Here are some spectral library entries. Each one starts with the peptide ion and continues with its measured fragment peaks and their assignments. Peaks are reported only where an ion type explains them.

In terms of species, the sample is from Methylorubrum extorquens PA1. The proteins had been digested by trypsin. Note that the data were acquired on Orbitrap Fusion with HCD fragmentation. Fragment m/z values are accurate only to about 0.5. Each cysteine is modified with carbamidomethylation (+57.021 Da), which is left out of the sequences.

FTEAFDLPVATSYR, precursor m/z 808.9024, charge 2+
135.99 10 Y immonium
221.13 20 a2+
231.20 29 b2-H2O+
249.11 16 b2+
360.09 13 b3-H2O+
378.17 12 b3+
431.13 13 b4-H2O+
449.19 8 b4+
526.39 13 y4+
711.46 17 b6+
793.60 100 y7+
906.57 13 y8+
1021.53 21 y9+
1168.78 22 y10+
ID confidence: 99%

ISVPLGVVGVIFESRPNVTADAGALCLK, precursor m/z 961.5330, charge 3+
183.16 14 b2-H2O+
201.09 6 b2+
282.20 14 b3-H2O+
732.58 6 y7+
743.62 4 y14++
787.19 11 y15++
862.24 100 y25+++
895.18 17 y26+++
925.27 9 y17++
981.97 28 y18++
1031.24 10 y19++
1059.94 65 y20++
1109.43 64 y21++
1158.78 5 y22++
1187.42 44 y23++
1244.15 5 y24++
1292.58 31 y25++
ID confidence: 99%